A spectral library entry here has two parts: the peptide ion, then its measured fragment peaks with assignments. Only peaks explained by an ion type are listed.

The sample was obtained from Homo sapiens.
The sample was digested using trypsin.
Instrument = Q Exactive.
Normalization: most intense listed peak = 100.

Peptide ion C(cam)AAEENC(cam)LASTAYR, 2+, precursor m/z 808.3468
102.056 [6] E immonium
115.087 [5] internal AA-CO
133.043 [19] a1
136.076 [6] Y immonium
143.082 [5] internal AA
155.082 [4] internal TA-H2O
173.093 [4] internal TA
175.119 [19] y1
201.087 [14] internal AE
204.080 [80] a2
232.075 [76] b2
244.093 [5] internal EN
259.092 [6] internal EE
275.081 [5] internal NC(cam)
303.112 [100] b3
330.130 [8] internal AEE
338.182 [20] y2
404.123 [5] internal ENC(cam)
404.158 [4] a4
409.219 [20] y3
432.156 [17] b4
444.173 [4] internal AEEN
459.199 [7] internal NC(cam)LA
510.268 [26] y4
543.188 [4] b5-H2O
561.197 [9] b5
597.299 [57] y5
650.324 [5] y6-H2O
668.337 [76] y6
781.420 [51] y7
818.250 [3] b7-NH3
941.452 [59] y8
1038.471 [8] y9-NH3
1055.495 [92] y9
1166.528 [11] y10-H2O
1167.516 [8] y10-NH3
1184.537 [83] y10
1295.569 [12] y11-H2O
1313.582 [77] y11
1366.607 [10] y12-H2O
1367.591 [8] y12-NH3
1384.618 [74] y12
1455.661 [5] y13
P(correct): 99%

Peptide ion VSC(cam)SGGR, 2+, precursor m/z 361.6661
133.043 [7] C(cam) immonium
158.093 [6] y1-NH3
159.113 [26] a2
175.119 [15] y1
187.108 [14] b2
220.076 [5] internal SC(cam)-CO
248.071 [7] internal SC(cam)
268.616 [6] y5++
289.162 [10] y3
312.133 [5] y6++
376.195 [48] y4
536.227 [58] y5
605.247 [11] y6-H2O
623.258 [100] y6
P(correct): 99%

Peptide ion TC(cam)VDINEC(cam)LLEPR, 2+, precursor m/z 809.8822
234.090 [18] a2
262.086 [76] b2
272.173 [100] y2
401.215 [19] y3
476.182 [31] b4
916.454 [23] y7
1030.497 [59] y8
1143.596 [20] y9
1258.615 [49] y10
1357.683 [32] y11
P(correct): 99%

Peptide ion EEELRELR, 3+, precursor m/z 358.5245
102.056 [47] a1
112.087 [12] R-NH3 immonium
157.109 [3] y1-H2O
158.093 [16] y1-NH3
175.119 [50] y1
231.098 [6] a2
241.082 [28] b2-H2O
270.193 [3] y2-H2O
271.176 [6] y2-NH3
278.172 [8] y4-H2O++
278.663 [7] y4-NH3++
287.177 [67] y4++
288.203 [57] y2
334.714 [5] y5-H2O++
335.207 [6] y5-NH3++
343.719 [100] y5++
399.235 [87] y3-H2O
408.240 [84] y6++
417.246 [23] y3
463.757 [50] y7-H2O++
472.762 [27] y7++
512.320 [3] internal LREL
528.279 [10] internal EELR
556.322 [13] y4-NH3
639.309 [5] b5-H2O
669.406 [4] y5-NH3
P(correct): 99%